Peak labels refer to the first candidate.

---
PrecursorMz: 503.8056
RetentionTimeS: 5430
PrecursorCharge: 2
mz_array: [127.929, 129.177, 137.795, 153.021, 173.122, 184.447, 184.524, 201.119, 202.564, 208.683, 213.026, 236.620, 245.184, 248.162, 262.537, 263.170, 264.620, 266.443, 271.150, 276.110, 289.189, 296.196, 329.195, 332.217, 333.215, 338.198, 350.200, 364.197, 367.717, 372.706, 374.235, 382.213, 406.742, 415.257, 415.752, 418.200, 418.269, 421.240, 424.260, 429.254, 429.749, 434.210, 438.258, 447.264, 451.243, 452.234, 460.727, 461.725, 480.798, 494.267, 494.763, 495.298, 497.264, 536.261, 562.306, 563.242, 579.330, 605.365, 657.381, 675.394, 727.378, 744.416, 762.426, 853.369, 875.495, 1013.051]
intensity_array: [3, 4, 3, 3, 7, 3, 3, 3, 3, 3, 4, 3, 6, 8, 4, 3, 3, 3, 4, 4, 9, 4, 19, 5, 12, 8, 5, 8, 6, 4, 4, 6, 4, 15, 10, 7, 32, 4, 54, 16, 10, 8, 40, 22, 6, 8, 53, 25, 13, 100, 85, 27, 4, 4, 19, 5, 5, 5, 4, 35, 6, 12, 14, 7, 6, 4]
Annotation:
245.184 y2
332.217 y3
271.150 b2
434.210 b3
562.306 b4
675.394 b5
338.198 b5++
762.426 b6
875.495 b7
438.258 b7++
657.381 b5-H2O
329.195 b5-H2O++
744.416 b6-H2O
372.706 b6-H2O++
429.254 b7-H2O++
429.749 b7-NH3++
495.298 precursor-NH3++
Candidate: NRYKISLL
Chance of being right: 0.99
PTMs: none
Formula: C46H79N13O12
Mass error: -0.5 ppm
Share of listed intensity explained: 28%
Observed mass: 1005.597 Da
Order taken from the database: N1-R2

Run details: The analysed material came from Homo sapiens. Sample details: material: peripheral blood mononuclear cells; clinical group: acute myeloid leukemia; extract: HLA-bound peptides (immunoprecipitation). The peptides went into the measurement without being digested by a protease. Fragmentation was done with CID.